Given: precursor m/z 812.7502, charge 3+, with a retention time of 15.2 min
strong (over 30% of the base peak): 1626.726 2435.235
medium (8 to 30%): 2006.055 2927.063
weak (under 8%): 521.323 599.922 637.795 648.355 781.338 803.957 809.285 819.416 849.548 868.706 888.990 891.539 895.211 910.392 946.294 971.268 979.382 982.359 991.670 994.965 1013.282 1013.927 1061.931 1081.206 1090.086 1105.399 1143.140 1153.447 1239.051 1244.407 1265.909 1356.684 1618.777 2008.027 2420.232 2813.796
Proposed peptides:
1) [Acetyl]-MEKTELIQKAKLAEQAERYD (confidence 0.60)
2) none of these (confidence 0.40)
Precursor neutral mass: 2435.229 Da
Peak annotations: {"y6": 781.338, "y7": 910.392, "y17": 2006.055}

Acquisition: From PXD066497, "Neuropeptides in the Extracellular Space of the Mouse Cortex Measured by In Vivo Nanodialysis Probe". The material is from Mus musculus. Neuropeptides in the extracellular space of mouse primary somatosensory cortex were sampled in vivo with a membrane-free silicon nanodialysis probe and analysed by LC-MS (DDA-PASEF discovery, PRM-PASEF targeted). Somatosensory cortex tissue extracts were analysed by DDA to build a spectral library and to compare peptides with local mRNA expression. The experiment did not involve protease digestion of the sample. The data come from timsTOF Pro.